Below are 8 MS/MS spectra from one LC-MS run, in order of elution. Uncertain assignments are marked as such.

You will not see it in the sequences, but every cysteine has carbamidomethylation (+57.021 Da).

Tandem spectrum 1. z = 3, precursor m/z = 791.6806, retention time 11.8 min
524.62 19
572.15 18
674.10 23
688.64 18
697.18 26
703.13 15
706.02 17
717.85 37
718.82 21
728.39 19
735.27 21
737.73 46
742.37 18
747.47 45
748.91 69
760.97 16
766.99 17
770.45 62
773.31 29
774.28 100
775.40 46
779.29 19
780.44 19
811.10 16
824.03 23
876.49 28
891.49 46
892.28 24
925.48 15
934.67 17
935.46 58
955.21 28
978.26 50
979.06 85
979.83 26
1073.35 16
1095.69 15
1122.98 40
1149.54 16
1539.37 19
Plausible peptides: {"SGSGQSSGYSQHGSGSSHSSGYRK selected as M+1": 0.70, "something else": 0.30}
Ions assigned: 978.26: y19^2+, 891.49: y17^2+, 737.73: y14^2+, 697.18: y6, 674.10: y13^2+ or b15-H2O^2+, 760.97: b17-H2O^2+, 811.10: b9, 925.48: b20^2+

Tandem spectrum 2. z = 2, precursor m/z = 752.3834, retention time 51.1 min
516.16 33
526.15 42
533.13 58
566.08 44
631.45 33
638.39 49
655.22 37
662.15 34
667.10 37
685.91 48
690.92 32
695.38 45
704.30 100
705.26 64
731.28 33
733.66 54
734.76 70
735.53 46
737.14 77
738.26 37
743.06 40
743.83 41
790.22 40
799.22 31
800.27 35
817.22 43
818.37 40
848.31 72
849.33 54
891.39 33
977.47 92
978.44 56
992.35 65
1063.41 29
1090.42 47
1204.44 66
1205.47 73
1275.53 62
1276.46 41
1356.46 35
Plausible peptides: {"NLANLEVSEGDTIK selected as M+1": 0.70, "NLAN[Deamidated]LEVSEGDTIK": 0.15, "something else": 0.15}
Either deamidation, or the instrument picked a heavier isotope.
Ions assigned for the first candidate: 977.47: y9, 848.31: y8, 1204.44: y11, 1275.53: y12, 533.13: y5, 978.44: y9 iso1, 638.39: y12^2+, 1090.42: y10, 526.15: b5, 1276.46: y12 iso1, 743.06: parent-H2O^2+, 655.22: b6, 1356.46: b13, 662.15: y6

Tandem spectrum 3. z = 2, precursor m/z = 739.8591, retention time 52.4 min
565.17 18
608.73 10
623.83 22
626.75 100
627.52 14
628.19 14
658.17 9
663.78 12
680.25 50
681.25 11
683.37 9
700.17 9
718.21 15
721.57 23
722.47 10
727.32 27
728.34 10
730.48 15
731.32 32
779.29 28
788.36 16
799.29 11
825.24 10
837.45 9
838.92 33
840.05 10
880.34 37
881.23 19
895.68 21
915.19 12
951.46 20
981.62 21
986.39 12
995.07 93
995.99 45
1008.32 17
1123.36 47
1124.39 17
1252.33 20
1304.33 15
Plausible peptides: {"LLEN[Deamidated]GATVDFQDR": 0.99}
Modifications: deamidation on N4
Molecular formula: C63H99N17O24
Calculated monoisotopic mass: 1477.7049 Da
Share of listed intensity explained: 46%
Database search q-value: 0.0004
Ions assigned: 626.75: y11^2+, 680.25: y5, 1123.36: y10, 880.34: y7, 779.29: y6, 951.46: y8, 1252.33: y11, 881.23: y7 iso1, 565.17: y4, 1008.32: y9, 1124.39: y10 iso1, 1304.33: b12, 799.29: b8, 681.25: y5 iso1, 700.17: b7, 683.37: y12^2+ or b7-NH3

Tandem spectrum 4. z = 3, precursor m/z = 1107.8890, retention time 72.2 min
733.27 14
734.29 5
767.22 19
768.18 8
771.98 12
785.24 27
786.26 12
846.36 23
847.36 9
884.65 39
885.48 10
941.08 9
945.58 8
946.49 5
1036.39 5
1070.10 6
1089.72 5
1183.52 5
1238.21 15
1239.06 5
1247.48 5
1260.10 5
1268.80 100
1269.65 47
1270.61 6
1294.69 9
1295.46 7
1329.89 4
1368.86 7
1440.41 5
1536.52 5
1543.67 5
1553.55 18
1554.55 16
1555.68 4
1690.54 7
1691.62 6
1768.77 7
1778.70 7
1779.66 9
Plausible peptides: {"PGEATETVPATEQELPQPQAETAVLPMSSALK selected as M+1": 0.90}
Modifications: none
Molecular formula: C143H234N36O52S
Calculated monoisotopic mass: 3319.6494 Da
Share of listed intensity explained: 75%
Ions assigned: 1268.80: y24^2+, 884.65: y17^2+, 785.24: b8, 846.36: y8, 767.22: b8-H2O, 1553.55: b15, 1554.55: b15 iso1, 1238.21: b24^2+, 733.27: y7, 771.98: y15^2+, 786.26: b8 iso1, 1779.66: b17 iso1, 1294.69: b25^2+, 847.36: y8 iso1, 941.08: y18^2+, 768.18: b8-H2O iso1, 945.58: y9, 1778.70: b17, 1368.86: y26^2+, 734.29: y7 iso1, 946.49: y9 iso1, 1440.41: b14, 1536.52: b15-NH3, 1036.39: b11-H2O, 1183.52: b12

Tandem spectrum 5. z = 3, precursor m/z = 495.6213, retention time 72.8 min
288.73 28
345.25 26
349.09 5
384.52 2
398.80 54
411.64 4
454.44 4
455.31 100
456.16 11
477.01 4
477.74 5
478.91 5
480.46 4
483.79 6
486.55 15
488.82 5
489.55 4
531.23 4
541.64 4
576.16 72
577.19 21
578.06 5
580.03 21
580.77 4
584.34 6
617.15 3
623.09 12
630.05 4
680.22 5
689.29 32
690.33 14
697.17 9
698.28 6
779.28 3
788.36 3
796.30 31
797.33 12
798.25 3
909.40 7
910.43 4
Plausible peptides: {"VGEALNLVIPFQGK": 0.90}
Modifications: none
Molecular formula: C69H113N17O19
Calculated monoisotopic mass: 1483.8399 Da
Share of listed intensity explained: 72%
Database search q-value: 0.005
Ions assigned: 455.31: b9^2+, 576.16: y5, 398.80: b8^2+, 689.29: y6, 796.30: b8, 288.73: y5^2+, 345.25: y6^2+, 690.33: y6 iso1, 797.33: b8 iso1, 697.17: b7, 909.40: b9, 349.09: b7^2+, 680.22: b7-NH3, 910.43: b9 iso1, 779.28: b8-NH3, 788.36: y7

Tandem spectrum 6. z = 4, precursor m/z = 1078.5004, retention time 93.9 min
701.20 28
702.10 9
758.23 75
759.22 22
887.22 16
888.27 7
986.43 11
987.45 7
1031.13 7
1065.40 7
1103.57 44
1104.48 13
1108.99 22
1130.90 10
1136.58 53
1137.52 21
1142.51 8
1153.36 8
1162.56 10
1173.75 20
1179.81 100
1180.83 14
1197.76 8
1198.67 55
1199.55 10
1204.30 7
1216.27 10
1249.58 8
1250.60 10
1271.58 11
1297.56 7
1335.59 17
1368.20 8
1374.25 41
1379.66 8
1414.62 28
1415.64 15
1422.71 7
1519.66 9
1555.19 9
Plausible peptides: {"EM[Oxidation]QENDASMQNVVFDYLHATAFQGTPLAQAVEGPSENVR selected as M+1": 0.55, "something else": 0.45}
Ions assigned: 758.23: y7, 701.20: y6, 759.22: y7 iso1, 887.22: y8, 986.43: y9, 702.10: y6 iso1, 888.27: y8 iso1, 987.45: y9 iso1, 1422.71: b25^2+

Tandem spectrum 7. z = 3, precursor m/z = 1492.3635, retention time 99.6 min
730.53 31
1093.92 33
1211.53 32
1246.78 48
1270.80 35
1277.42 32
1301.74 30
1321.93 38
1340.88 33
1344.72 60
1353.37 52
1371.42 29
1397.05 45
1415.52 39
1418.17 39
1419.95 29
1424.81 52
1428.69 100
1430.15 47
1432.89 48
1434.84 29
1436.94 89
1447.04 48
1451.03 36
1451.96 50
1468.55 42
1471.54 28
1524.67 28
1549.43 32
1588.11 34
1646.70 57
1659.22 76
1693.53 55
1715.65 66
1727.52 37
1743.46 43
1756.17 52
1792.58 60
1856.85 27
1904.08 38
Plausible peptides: {"TSVSEMLETLSDDDFVNVASFNSNAQDVSCFQHLVQANVR selected as M+1": 0.60, "something else": 0.40}
Ions assigned: 1353.37: y24^2+, 1246.78: y22^2+, 1211.53: y10 or y21^2+, 1301.74: b24^2+, 1371.42: y11, 1524.67: y27-H2O^2+

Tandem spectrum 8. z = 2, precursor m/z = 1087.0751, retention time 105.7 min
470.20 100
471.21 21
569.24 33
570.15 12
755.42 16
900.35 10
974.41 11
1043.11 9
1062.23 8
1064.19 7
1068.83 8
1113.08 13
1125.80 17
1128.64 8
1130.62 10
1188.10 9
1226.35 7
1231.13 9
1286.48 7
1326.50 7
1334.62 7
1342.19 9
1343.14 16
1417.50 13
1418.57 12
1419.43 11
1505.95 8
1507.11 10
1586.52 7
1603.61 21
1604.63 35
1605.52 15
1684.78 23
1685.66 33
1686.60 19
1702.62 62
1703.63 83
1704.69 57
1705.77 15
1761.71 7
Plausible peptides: {"TLWTILDVTDQ[Deamidated]MWVPVVR": 0.40, "something else": 0.60}
Ions assigned: 470.20: y4, 1703.63: b14, 1704.69: b14 iso1, 1604.63: b13, 1685.66: b14-H2O, 569.24: y5, 471.21: y4 iso1, 1686.60: b14-H2O iso1, 755.42: y6, 1605.52: b13 iso1, 570.15: y5 iso1, 1586.52: b13-H2O

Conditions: Protease for the digest: trypsin. Fragmentation by CID. Fragments were measured at unit resolution, so match them within 0.5 m/z.